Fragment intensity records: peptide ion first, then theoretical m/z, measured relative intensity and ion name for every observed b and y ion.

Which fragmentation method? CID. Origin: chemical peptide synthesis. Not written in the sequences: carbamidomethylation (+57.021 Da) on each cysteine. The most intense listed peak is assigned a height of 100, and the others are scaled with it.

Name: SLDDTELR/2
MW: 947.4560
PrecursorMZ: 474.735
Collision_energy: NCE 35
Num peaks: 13
175.119 2 y1
201.123 27 b2
288.203 6 y2
316.150 8 b3
317.164 1 y5++
417.246 9 y3
431.177 13 b4
518.293 8 y4
532.225 2 b5
633.320 14 y5
661.268 2 b6
748.347 100 y6
774.352 2 b7

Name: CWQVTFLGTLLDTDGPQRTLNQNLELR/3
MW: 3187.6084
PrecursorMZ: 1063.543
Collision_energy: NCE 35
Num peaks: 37
347.117 6 b2
475.176 13 b3
574.244 8 b4
644.373 1 y5
675.292 5 b5
741.413 2 y12++
769.924 47 y13++
772.431 4 y6
822.360 4 b6
827.437 5 y14++
877.961 17 y15++
886.474 2 y7
935.444 31 b7
992.466 30 b8
999.558 4 y8
1045.012 6 b18++
1048.558 14 y18++
1093.514 2 b9
1095.536 2 b19++
1099.082 18 y19++
1100.606 13 y9
1127.593 98 y20++
1184.135 43 y21++
1206.598 3 b10
1209.099 1 b21++
1257.669 51 y22++
1308.193 100 y23++
1319.682 7 b11
1357.727 50 y24++
1386.692 1 b24++
1421.756 44 y25++
1434.709 1 b12
1451.214 2 b25++
1507.756 1 b26++
1514.796 1 y26++
1538.840 3 y13
1650.783 2 b14

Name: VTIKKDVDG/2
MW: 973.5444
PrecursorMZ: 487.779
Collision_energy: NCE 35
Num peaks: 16
191.066 11 y2
201.123 20 b2
290.135 2 y3
343.216 2 b6++
387.721 60 y7++
392.750 9 b7++
438.245 100 y8++
442.302 9 b4
450.263 76 b8++
533.257 27 y5
570.397 4 b5
661.352 47 y6
685.424 13 b6
774.436 51 y7
784.493 18 b7
875.483 7 y8

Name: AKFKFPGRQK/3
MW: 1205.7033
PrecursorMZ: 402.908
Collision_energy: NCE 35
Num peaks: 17
147.113 1 y1
200.139 9 b2
293.177 16 y5++
311.689 5 b5++
347.208 3 b3
360.216 9 b6++
366.711 10 y6++
388.726 1 b7++
431.272 9 y3
475.303 4 b4
488.294 4 y4
504.293 100 y8++
530.806 9 b9++
568.340 8 y9++
585.347 19 y5
622.371 2 b5
732.415 9 y6

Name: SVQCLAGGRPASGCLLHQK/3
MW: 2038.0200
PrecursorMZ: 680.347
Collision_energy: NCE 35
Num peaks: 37
275.171 3 y2
315.166 5 b3
399.718 1 y6++
412.230 5 y3
428.229 1 y7++
465.235 8 b9++
471.745 3 y8++
475.197 7 b4
507.263 4 y9++
525.314 8 y4
549.280 3 b11++
555.790 15 y10++
588.281 14 b5
592.796 2 b12++
621.306 2 b13++
633.840 6 y11++
638.398 5 y5
659.318 16 b6
662.351 46 y12++
690.862 69 y13++
701.322 2 b14++
716.340 3 b7
726.380 100 y14++
757.864 2 b15++
773.361 3 b8
782.922 37 y15++
798.429 1 y6
814.406 5 b16++
855.451 6 y7
862.938 76 y16++
882.935 12 b17++
926.967 59 y17++
929.462 8 b9
942.483 3 y8
946.965 5 b18++
1097.552 2 b11
1110.572 11 y10

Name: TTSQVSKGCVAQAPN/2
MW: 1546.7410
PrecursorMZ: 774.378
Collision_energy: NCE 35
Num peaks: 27
230.114 19 y2
301.151 18 y3
418.193 2 b4
429.209 7 y4
500.246 14 y5
516.251 3 y10++
517.262 10 b5
560.277 2 b11++
599.315 4 y6
604.294 5 b6
624.306 11 b12++
629.814 2 y12++
659.825 50 b13++
673.330 11 y13++
708.351 9 b14++
732.389 11 b7
759.345 3 y7
789.410 2 b8
816.367 8 y8
944.462 5 y9
949.441 8 b9
1031.494 19 y10
1048.509 36 b10
1119.546 23 b11
1130.562 4 y11
1247.605 55 b12
1318.642 100 b13

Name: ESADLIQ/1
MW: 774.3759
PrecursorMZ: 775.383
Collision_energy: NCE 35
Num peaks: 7
260.160 4 y2
373.245 2 y3
403.146 3 b4
488.271 4 y4
516.230 24 b5
559.309 3 y5
629.314 100 b6

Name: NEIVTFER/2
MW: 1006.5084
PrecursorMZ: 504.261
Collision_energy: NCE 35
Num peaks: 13
175.119 2 y1
244.093 43 b2
304.162 5 y2
357.177 70 b3
382.719 1 y6++
447.240 5 y7++
451.230 13 y3
456.245 25 b4
552.278 54 y4
557.293 4 b5
651.346 100 y5
764.430 79 y6
833.404 1 b7

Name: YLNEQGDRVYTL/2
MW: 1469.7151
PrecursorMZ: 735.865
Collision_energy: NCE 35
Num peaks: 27
233.150 30 y2
277.155 7 b2
391.198 8 b3
396.213 17 y3
476.248 2 y8++
488.728 3 b8++
495.281 3 y4
520.240 13 b4
538.262 17 b9++
540.770 2 y9++
597.791 15 y10++
619.794 31 b10++
648.299 32 b5
651.382 15 y5
654.333 4 y11++
670.318 84 b11++
705.320 4 b6
766.409 6 y6
820.347 10 b7
823.431 43 y7
951.489 27 y8
976.448 30 b8
1075.517 84 b9
1080.532 13 y9
1194.575 27 y10
1238.580 100 b10
1339.628 3 b11

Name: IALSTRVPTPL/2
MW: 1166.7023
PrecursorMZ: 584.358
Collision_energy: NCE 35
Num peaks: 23
185.128 7 b2
229.155 61 y2
298.213 9 b3
330.202 3 y3
385.245 5 b4
419.761 1 b8++
427.255 44 y4
435.756 1 y8++
470.285 7 b9++
486.292 3 b5
492.298 49 y9++
518.811 6 b10++
526.324 31 y5
527.816 13 y10++
642.393 22 b6
682.425 10 y6
741.462 100 b7
783.472 17 y7
838.515 5 b8
870.504 36 y8
939.562 95 b9
983.588 27 y9
1054.625 2 y10

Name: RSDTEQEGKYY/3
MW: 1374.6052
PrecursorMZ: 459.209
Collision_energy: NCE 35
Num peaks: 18
182.081 15 y1
244.140 2 b2
295.132 19 b5++
330.155 6 y5++
345.145 11 y2
359.167 55 b3
394.185 79 y6++
423.683 76 b7++
473.239 2 y3
509.230 1 y8++
516.241 17 b9++
530.261 77 y4
589.258 100 b5
597.773 91 b10++
659.304 52 y5
717.316 12 b6
787.362 12 y6
1031.475 2 b9

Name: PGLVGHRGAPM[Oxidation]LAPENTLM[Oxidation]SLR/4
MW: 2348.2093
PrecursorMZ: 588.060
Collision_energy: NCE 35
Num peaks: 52
261.639 2 y4++
268.166 2 b3
288.203 2 y2
318.181 6 y5++
359.211 5 b7++
363.859 12 b11+++
367.234 2 b4
368.705 4 y6++
375.235 12 y3
387.722 2 b8++
401.554 39 b12+++
423.241 5 b9++
424.255 2 b5
425.726 71 y7++
457.584 6 b14+++
471.767 1 b10++
490.247 1 y8++
500.598 7 b15+++
522.270 76 y4
538.774 49 y9++
545.285 21 b11++
561.314 5 b6
572.295 99 b17+++
574.292 13 y10++
601.827 48 b12++
609.989 30 b18+++
630.834 2 y11++
635.354 23 y5
637.345 100 b13++
642.661 1 y17+++
659.001 26 b19+++
661.668 5 y18+++
685.872 2 b14++
688.012 11 b20+++
694.691 5 y19+++
704.352 5 y12++
717.415 6 b7
725.706 7 b21+++
732.386 17 y20+++
736.402 8 y6
750.393 32 b15++
751.393 10 y21+++
752.879 5 y13++
774.437 2 b8
788.397 15 y14++
807.414 25 b16++
816.908 2 y15++
845.474 2 b9
857.938 44 b17++
914.480 5 b18++
1041.533 4 y19++
1076.541 15 y9

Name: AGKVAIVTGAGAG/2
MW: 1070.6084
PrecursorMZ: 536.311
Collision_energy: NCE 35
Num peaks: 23
204.098 6 y3
257.161 13 b3
275.135 4 y4
332.156 20 y5
356.229 10 b4
370.737 3 b8++
399.248 4 b9++
427.266 34 b5
433.204 95 y6
434.766 6 b10++
463.277 23 b11++
472.282 2 y11++
498.795 72 b12++
500.793 2 y12++
540.350 9 b6
639.419 100 b7
645.357 29 y8
716.394 8 y9
740.466 32 b8
797.488 6 b9
815.462 6 y10
868.525 24 b10
925.547 17 b11

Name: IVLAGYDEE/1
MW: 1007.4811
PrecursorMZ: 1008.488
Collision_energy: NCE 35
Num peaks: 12
326.244 2 b3
392.130 3 y3
397.281 4 b4
454.302 5 b5
555.193 6 y4
612.215 22 y5
617.366 36 b6
683.252 62 y6
732.393 41 b7
796.336 100 y7
861.435 89 b8
895.404 7 y8